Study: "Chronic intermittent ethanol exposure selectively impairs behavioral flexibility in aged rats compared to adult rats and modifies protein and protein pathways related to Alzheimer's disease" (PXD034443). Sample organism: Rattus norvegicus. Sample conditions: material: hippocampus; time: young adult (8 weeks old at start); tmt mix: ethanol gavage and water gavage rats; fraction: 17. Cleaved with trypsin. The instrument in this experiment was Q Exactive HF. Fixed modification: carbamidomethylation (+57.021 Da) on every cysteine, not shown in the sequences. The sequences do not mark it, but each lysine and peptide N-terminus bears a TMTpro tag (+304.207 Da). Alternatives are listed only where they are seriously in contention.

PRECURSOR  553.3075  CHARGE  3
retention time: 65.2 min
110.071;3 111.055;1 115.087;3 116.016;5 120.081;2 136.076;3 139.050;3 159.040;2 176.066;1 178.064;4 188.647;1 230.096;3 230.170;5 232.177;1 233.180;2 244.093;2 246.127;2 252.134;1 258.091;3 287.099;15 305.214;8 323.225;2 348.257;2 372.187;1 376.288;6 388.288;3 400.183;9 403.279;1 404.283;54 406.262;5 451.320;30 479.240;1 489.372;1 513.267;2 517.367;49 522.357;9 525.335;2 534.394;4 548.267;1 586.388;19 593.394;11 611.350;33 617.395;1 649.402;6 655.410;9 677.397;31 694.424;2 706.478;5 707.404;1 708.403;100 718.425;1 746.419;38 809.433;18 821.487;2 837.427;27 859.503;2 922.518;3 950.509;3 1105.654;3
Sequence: VLCCLPCK, probability 99%
Modified residues: only the fixed ones
Molecular formula: C59[13C]14H126N14[15N]4O18S3
Cleavages seen: 7 of 7
Protein: RCG37902 (Lrrc8b, A6K5Q4)
Protein positions: 52-59
Taxon: Rattus norvegicus
Observed mass: 1656.901 Da
Residues whose order the peaks leave open: none
Peak labels: 230.10 int PC-CO, 258.09 int PC, 305.21 tag ion, 376.29 a1, 404.28 b1, 451.32 y1, 489.37 a2, 517.37 b2, 611.35 y2, 649.40 a3, 677.40 b3, 708.40 y3, 809.43 a4, 821.49 y4, 837.43 b4, 922.52 a5, 950.51 b5